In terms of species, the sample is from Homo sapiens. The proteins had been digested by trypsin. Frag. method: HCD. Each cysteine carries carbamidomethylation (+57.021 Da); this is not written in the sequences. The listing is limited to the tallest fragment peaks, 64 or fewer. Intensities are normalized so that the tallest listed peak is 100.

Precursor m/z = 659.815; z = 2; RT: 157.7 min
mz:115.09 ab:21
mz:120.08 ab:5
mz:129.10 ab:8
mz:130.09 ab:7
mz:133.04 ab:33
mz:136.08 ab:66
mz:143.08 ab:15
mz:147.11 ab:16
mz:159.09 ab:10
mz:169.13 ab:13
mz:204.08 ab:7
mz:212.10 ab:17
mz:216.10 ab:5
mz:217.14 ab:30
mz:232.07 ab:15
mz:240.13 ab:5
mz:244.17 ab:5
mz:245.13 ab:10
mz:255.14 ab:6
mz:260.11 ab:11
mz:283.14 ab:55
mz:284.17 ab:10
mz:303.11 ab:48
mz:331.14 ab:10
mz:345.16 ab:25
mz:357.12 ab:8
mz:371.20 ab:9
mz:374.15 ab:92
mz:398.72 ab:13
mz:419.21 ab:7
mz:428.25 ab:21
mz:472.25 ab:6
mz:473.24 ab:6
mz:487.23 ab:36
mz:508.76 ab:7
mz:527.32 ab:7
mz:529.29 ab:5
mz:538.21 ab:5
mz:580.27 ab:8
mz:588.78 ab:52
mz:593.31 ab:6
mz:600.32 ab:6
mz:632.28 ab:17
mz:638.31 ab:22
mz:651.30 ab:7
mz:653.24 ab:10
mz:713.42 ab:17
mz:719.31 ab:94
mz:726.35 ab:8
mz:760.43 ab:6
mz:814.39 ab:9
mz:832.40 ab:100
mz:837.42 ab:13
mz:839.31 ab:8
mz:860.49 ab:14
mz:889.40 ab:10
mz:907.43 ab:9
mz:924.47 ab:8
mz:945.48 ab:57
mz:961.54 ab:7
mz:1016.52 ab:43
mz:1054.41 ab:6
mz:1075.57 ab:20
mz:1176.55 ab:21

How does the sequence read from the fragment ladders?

The precursor sits at m/z 659.815 with charge 2+, so the neutral mass is 1317.615 Da.

The y-ion series, read from the C-terminus, with a start of 19.018 (water plus a proton):
y1 147.11: +128.09 = K
y2 284.17: +137.06 = H
y3 371.20: +87.03 = S
y4 472.25: +101.05 = T
y5 632.28: +160.03 = C(+57.02)
y6 719.31: +87.03 = S
y7 832.40: +113.09 = L/I
y8 945.48: +113.08 = L/I
y9 1016.52: +71.04 = A
y10 1176.55: +160.03 = C(+57.02)
Step from the last y ion to MH+: 142.07 = a mass that would fit A + A

For the b series, read from the N-terminus and start from a proton (1.007):
b? 143.08: +142.07 = a mass that would fit A + A
b? 303.11: +160.03 = C(+57.02)
b? 374.15: +71.04 = A
b? 487.23: +113.08 = L/I

Partial sequence: {142.07}CALLSCTSHK. Read L as L or I.

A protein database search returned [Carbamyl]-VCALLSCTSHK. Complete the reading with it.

142.07: [Carbamyl]-V, 142.074 by calculation
Calculated mass 1317.617 Da; observed 1317.615 Da.

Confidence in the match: 99%
Interpreted peaks: 115.09 a1, 129.10 y1-H2O, 130.09 y1-NH3, 133.04 immonium C(cam), 143.08 b1, 147.11 y1, 204.08 CA-CO internal, 232.07 CA internal, 284.17 y2, 303.11 b2, 345.16 CAL internal, 371.20 y3, 374.15 b3, 472.25 y4, 473.24 y8²⁺, 487.23 b4, 508.76 y9²⁺, 580.27 y10-NH3²⁺, 588.78 y10²⁺, 632.28 y5, 651.30 precursor-NH3²⁺, 719.31 y6, 814.39 y7-H2O, 832.40 y7, 945.48 y8, 1016.52 y9, 1176.55 y10